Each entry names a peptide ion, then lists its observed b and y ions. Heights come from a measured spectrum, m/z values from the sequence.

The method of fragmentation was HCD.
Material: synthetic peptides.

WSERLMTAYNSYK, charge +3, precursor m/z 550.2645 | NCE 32
  ion 147.113: 184 [y1]
  ion 310.176: 118 [y2]
  ion 373.179: 20 [y6²⁺]
  ion 397.208: 133 [y3]
  ion 511.251: 157 [y4]
  ion 623.816: 65 [y10²⁺]
  ion 672.346: 27 [b5]
  ion 674.314: 265 [y5]
  ion 688.337: 141 [y11²⁺]
  ion 731.853: 1000 [y12²⁺]
  ion 745.352: 266 [y6]
  ion 751.840: 25 [b12²⁺]
  ion 846.399: 195 [y7]
  ion 977.440: 21 [y8]

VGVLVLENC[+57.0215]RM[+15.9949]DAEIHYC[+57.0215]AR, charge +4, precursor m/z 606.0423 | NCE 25
  ion 157.097: 134 [b2]
  ion 175.119: 42 [y1]
  ion 256.166: 299 [b3]
  ion 353.658: 74 [y5²⁺]
  ion 369.250: 166 [b4]
  ion 410.200: 87 [y6²⁺]
  ion 468.318: 54 [b5]
  ion 510.240: 68 [y8²⁺]
  ion 569.250: 70 [y4]
  ion 571.241: 34 [y13³⁺]
  ion 614.256: 199 [y14³⁺]
  ion 644.331: 21 [b11²⁺]
  ion 651.950: 686 [y15³⁺]
  ion 684.973: 946 [y16³⁺]
  ion 706.309: 54 [y5]
  ion 722.668: 1000 [y17³⁺]
  ion 737.363: 43 [b13²⁺]
  ion 755.691: 186 [y18³⁺]
  ion 774.698: 522 [y19³⁺]
  ion 920.880: 39 [y14²⁺]
  ion 977.422: 91 [y15²⁺]

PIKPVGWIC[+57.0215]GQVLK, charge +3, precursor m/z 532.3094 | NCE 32
  ion 147.113: 173 [y1]
  ion 211.144: 112 [b2]
  ion 244.166: 29 [y4²⁺]
  ion 260.197: 129 [y2]
  ion 339.239: 87 [b3]
  ion 352.692: 80 [y6²⁺]
  ion 359.265: 68 [y3]
  ion 389.734: 211 [b7²⁺]
  ion 409.234: 62 [y7²⁺]
  ion 446.276: 53 [b8²⁺]
  ion 487.324: 17 [y4]
  ion 526.292: 16 [b9²⁺]
  ion 535.360: 46 [b5]
  ion 544.345: 298 [y5]
  ion 554.802: 14 [b10²⁺]
  ion 592.382: 57 [b6]
  ion 618.832: 37 [b11²⁺]
  ion 628.845: 65 [y11²⁺]
  ion 692.892: 97 [y12²⁺]
  ion 704.376: 1000 [y6]
  ion 749.434: 26 [y13²⁺]
  ion 778.461: 327 [b7]
  ion 817.460: 318 [y7]
  ion 891.545: 50 [b8]
  ion 1003.539: 19 [y8]
  ion 1060.561: 71 [y9]
  ion 1108.597: 10 [b10]
  ion 1159.629: 15 [y10]
  ion 1256.682: 35 [y11]

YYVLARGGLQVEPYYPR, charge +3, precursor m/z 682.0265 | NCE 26
  ion 175.119: 125 [y1]
  ion 272.172: 116 [y2]
  ion 327.134: 394 [b2]
  ion 348.179: 193 [y5²⁺]
  ion 426.202: 121 [b3]
  ion 435.235: 29 [y3]
  ion 561.309: 127 [b10²⁺]
  ion 598.298: 39 [y4]
  ion 610.843: 34 [b11²⁺]
  ion 695.351: 729 [y5]
  ion 753.397: 204 [y13²⁺]
  ion 809.939: 649 [y14²⁺]
  ion 824.394: 241 [y6]
  ion 859.473: 1000 [y15²⁺]
  ion 923.462: 135 [y7]
  ion 941.005: 128 [y16²⁺]
  ion 993.552: 46 [b9]
  ion 1121.610: 160 [b10]
  ion 1349.721: 50 [b12]

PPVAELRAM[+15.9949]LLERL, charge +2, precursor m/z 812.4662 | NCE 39
  ion 132.102: 159 [y1]
  ion 288.203: 685 [y2]
  ion 294.181: 389 [b3]
  ion 365.218: 412 [b4]
  ion 417.246: 154 [y3]
  ion 494.261: 491 [b5]
  ion 530.330: 120 [y4]
  ion 565.839: 119 [y9²⁺]
  ion 607.345: 124 [b6]
  ion 643.414: 260 [y5]
  ion 715.413: 1000 [y12²⁺]
  ion 763.446: 255 [b7]

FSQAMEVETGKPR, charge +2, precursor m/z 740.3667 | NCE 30
  ion 175.119: 176 [y1]
  ion 235.108: 79 [b2]
  ion 272.172: 927 [y2]
  ion 363.166: 342 [b3]
  ion 434.203: 420 [b4]
  ion 457.288: 86 [y4]
  ion 558.336: 463 [y5]
  ion 565.244: 65 [b5]
  ion 623.316: 278 [y11²⁺]
  ion 666.832: 272 [y12²⁺]
  ion 687.378: 854 [y6]
  ion 786.447: 820 [y7]
  ion 915.489: 1000 [y8]
  ion 1046.530: 990 [y9]
  ion 1117.567: 910 [y10]
  ion 1245.626: 81 [y11]

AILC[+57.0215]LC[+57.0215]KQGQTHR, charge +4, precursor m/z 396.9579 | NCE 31
  ion 175.119: 715 [y1]
  ion 185.128: 312 [b2]
  ion 200.107: 30 [y5³⁺]
  ion 312.178: 193 [y2]
  ion 413.226: 377 [y3]
  ion 427.733: 254 [y7²⁺]
  ion 429.873: 152 [y10³⁺]
  ion 467.568: 40 [y11³⁺]
  ion 507.749: 722 [y8²⁺]
  ion 522.770: 32 [b9²⁺]
  ion 541.284: 140 [y4]
  ion 564.291: 749 [y9²⁺]
  ion 598.306: 760 [y5]
  ion 644.306: 1000 [y10²⁺]
  ion 700.848: 89 [y11²⁺]
  ion 726.364: 695 [y6]
  ion 854.459: 327 [y7]
  ion 1014.490: 172 [y8]

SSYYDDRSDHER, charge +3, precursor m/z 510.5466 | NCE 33
  ion 175.071: 181 [b2]
  ion 175.119: 126 [y1]
  ion 304.162: 19 [y2]
  ion 338.135: 18 [b3]
  ion 400.194: 154 [y6²⁺]
  ion 441.220: 235 [y3]
  ion 457.707: 473 [y7²⁺]
  ion 515.221: 333 [y8²⁺]
  ion 596.753: 914 [y9²⁺]
  ion 643.279: 38 [y5]
  ion 678.284: 1000 [y10²⁺]
  ion 721.800: 268 [y11²⁺]

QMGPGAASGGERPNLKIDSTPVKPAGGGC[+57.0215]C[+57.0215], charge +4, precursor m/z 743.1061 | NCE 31
  ion 179.048: 1000 [y1]
  ion 260.106: 266 [b2]
  ion 317.128: 157 [b3]
  ion 339.079: 177 [y2]
  ion 501.728: 292 [y10²⁺]
  ion 510.144: 76 [y5]
  ion 581.181: 66 [y6]
  ion 676.344: 59 [y19³⁺]
  ion 678.233: 612 [y7]
  ion 776.388: 64 [b16²⁺]
  ion 786.383: 91 [y23³⁺]
  ion 806.328: 240 [y8]
  ion 810.062: 85 [y24³⁺]
  ion 852.748: 71 [y26³⁺]
  ion 885.099: 176 [y27³⁺]
  ion 890.444: 83 [b18²⁺]
  ion 904.106: 147 [y28³⁺]
  ion 905.397: 131 [y9]
  ion 984.484: 80 [b20²⁺]
  ion 1002.450: 825 [y10]
  ion 1082.544: 117 [b22²⁺]
  ion 1103.497: 76 [y11]
  ion 1179.070: 92 [y23²⁺]
  ion 1190.529: 137 [y12]
  ion 1214.589: 97 [y24²⁺]
  ion 1278.618: 64 [y26²⁺]
  ion 1305.556: 159 [y13]
  ion 1418.640: 87 [y14]